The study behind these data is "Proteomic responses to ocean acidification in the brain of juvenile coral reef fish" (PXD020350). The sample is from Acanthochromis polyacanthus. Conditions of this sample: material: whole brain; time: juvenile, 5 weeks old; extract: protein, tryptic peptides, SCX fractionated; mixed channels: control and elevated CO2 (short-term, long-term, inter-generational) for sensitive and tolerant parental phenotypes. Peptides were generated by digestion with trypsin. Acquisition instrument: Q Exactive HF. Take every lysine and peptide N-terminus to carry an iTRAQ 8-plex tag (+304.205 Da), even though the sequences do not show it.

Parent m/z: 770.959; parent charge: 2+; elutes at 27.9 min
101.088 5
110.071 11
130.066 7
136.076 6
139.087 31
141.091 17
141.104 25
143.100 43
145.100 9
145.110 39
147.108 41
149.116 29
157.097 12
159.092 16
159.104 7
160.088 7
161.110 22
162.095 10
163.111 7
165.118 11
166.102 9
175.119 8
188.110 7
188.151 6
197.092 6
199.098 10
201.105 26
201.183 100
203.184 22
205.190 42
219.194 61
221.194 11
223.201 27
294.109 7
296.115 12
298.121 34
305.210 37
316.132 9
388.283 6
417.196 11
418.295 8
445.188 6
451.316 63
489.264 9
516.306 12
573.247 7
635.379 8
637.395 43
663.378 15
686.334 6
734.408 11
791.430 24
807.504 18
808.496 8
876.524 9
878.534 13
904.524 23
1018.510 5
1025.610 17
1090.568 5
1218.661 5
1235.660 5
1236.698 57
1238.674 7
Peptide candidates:
  PNFAGIWK (prob. 0.99)
Calculated monoisotopic mass: 1539.9023 Da
Matched intensity: 26%
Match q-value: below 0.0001
Observed mass: 1539.903 Da
Stretches of unproven order: P1-N2
What each peak is: Imm-W at 159.092; whole tag at 305.210; y1 at 451.316; b2 at 516.306; a3 at 635.379; y2 at 637.395; b3 at 663.378; b4 at 734.408; b5 at 791.430; y4 at 807.504; a6 at 876.524; y5 at 878.534; b6 at 904.524; y6 at 1025.610